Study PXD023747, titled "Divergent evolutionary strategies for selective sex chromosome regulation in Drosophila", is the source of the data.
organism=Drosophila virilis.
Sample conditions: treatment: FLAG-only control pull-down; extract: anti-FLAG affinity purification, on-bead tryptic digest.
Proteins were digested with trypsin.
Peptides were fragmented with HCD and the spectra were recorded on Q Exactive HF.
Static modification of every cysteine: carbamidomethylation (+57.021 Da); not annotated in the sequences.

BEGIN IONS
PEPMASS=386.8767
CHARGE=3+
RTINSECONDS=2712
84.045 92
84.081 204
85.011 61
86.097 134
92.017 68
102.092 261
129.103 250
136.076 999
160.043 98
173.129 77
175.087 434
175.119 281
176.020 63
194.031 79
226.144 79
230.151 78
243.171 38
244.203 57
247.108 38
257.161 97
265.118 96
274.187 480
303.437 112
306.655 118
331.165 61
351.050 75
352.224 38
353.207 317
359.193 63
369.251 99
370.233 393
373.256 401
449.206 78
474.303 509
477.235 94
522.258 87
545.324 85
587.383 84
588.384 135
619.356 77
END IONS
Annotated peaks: imm E-H2O 84.045, imm K-NH3 84.081, imm Y 136.076, y1 175.119, b2 230.151, int(YT-H2O) 247.108, y2-NH3 257.161, int(YT) 265.118, y2 274.187, b3 359.193, y3 373.256, y4 474.303, b4 522.258, y5-H2O 619.356
Interpretation: TKEYYTVVR
P(correct): 0.99
Monoisotopic mass: 1157.6081 Da | Precursor error: +0.2 ppm | Matched intensity: 51% | Cleavages seen: 7 of 8 | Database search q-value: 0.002 | Species: Drosophila virilis | Measured neutral mass: 1157.608 Da | Residues the ladder does not order: T1-K2